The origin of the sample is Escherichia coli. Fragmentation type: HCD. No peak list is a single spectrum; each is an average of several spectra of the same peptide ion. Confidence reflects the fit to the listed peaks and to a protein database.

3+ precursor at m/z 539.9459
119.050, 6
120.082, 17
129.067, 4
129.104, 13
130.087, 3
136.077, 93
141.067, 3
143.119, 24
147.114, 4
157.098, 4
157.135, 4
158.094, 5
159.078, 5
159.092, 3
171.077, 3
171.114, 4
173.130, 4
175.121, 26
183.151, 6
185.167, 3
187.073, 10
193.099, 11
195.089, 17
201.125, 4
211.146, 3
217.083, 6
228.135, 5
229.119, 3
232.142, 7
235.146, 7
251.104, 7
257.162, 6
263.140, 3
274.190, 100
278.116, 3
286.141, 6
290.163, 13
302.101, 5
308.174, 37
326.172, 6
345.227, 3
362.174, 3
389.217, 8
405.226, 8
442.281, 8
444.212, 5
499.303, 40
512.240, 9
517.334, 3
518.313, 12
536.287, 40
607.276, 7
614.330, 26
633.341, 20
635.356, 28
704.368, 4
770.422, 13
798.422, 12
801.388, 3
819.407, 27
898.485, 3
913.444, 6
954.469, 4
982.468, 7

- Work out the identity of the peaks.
  175.121 = y1 +R; 232.142 = y2 +G; 345.227 = y3 +I; 442.281 = y4 +P; 499.303 = y5 +G; 614.330 = y6 +D; 770.422 = y8 +GV; 898.485 = y9 +Q; 217.083 = b2 +TD; 444.212 = b4 +LN; 607.276 = b5 +Y; 158.094 = y1-NH3; 136.077 = imm. Y

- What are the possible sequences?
  TDLNYLQGVDGPIGR
Match confidence: confident

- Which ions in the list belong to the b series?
  b2, b4 and b5.

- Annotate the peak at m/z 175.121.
  That's y1 at m/z 175.121, in other words the last residue (R), charge 1+.

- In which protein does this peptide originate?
  Guanosine-inosine kinase (gsk, P0AEW6), residues 137 to 151.

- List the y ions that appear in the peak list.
  y1, y2, y3, y4, y5, y6, y8 and y9.